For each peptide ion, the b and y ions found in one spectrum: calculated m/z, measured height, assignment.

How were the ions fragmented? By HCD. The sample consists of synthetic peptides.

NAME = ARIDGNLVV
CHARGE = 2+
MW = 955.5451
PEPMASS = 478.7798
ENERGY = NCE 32
740.405 100 b7, 627.321 90 b6
839.473 12 b8, 118.086 9 y1
217.155 9 y2, 456.257 9 b4
314.164 5 b6^2+, 370.706 3 b7^2+
513.278 3 b5, 228.146 1 b2

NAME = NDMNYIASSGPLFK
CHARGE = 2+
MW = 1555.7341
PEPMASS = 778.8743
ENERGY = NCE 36
806.441 100 y8, 230.077 99 b2
919.525 56 y9, 735.404 52 y7
361.118 49 b3, 294.181 48 y2
504.318 47 y4, 561.340 41 y5
648.372 34 y6, 1082.588 26 y10
638.224 24 b5, 475.161 22 b4
147.113 15 y1, 1196.631 12 y11
407.265 3 y3

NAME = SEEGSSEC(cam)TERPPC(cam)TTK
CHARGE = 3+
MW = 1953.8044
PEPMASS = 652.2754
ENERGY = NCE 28
869.872 100 y15^2+, 805.351 64 y14^2+
217.082 47 b2, 733.324 19 y12^2+
776.840 15 y13^2+, 625.287 10 y10^2+
346.124 9 b3, 689.808 8 y11^2+
703.344 6 y6, 545.271 3 y9^2+
403.146 2 b4, 147.113 2 y1
934.393 2 y16^2+, 248.160 1 y2
859.445 1 y7, 494.748 1 y8^2+
430.226 1 y7^2+, 490.178 1 b5

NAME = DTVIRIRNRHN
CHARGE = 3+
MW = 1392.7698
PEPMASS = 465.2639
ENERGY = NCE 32
133.061 100 y1, 562.836 91 b9^2+
217.082 42 b2, 631.365 29 b10^2+
270.120 18 y2, 589.355 16 y9^2+
539.821 14 y8^2+, 427.764 12 b7^2+
426.221 8 y3, 405.228 7 y6^2+
316.150 5 b3, 639.879 5 y10^2+
585.336 4 b5

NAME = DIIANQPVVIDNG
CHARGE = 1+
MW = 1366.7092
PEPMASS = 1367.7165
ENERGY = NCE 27
713.383 100 y7, 655.341 64 b6
950.531 31 b9, 851.462 20 b8
413.239 15 b4, 527.282 14 b5
1063.615 14 b10, 229.118 13 b2
342.202 13 b3, 841.441 10 y8

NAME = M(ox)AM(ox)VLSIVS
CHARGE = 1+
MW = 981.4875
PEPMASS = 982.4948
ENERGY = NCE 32
366.115 100 b3, 465.184 84 b4
578.268 34 b5, 219.080 26 b2
665.300 20 b6, 778.384 6 b7
877.452 2 b8